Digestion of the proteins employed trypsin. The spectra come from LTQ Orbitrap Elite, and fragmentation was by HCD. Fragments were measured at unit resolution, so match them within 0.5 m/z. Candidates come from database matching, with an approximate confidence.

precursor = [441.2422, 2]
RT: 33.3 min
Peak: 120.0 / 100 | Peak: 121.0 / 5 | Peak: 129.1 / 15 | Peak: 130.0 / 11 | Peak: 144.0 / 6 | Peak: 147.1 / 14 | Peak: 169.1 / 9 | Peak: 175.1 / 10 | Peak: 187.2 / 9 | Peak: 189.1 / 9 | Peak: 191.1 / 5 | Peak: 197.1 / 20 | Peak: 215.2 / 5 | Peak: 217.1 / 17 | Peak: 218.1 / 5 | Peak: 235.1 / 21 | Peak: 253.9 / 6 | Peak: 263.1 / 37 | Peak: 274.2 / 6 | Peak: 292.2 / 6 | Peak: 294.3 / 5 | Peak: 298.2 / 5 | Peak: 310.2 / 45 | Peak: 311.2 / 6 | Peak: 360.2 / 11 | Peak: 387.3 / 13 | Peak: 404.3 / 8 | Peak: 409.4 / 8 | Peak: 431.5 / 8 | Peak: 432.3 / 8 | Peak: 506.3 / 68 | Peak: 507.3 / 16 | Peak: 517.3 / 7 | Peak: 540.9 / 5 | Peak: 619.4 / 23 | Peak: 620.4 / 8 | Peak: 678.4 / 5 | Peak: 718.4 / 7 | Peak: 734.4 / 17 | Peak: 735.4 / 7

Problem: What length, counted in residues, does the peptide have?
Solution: It has 7 residues.

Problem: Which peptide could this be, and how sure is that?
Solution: FDIPVYK (99%)

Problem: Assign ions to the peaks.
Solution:
147.1 → y1
310.2 → y2
506.3 → y4
253.9 → y4^2
619.4 → y5
734.4 → y6
263.1 → b2
129.1 → y1-H2O
292.2 → y2-H2O
718.4 → b6-NH3
235.1 → a2
432.3 → parent-H2O^2
507.3 → y4 M+1
620.4 → y5 M+1

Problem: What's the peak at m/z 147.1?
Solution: m/z 147.1 represents y1, namely the last residue (K), charge 1+.

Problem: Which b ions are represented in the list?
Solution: b2.

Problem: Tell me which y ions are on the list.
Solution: y1, y2, y4, y5 and y6.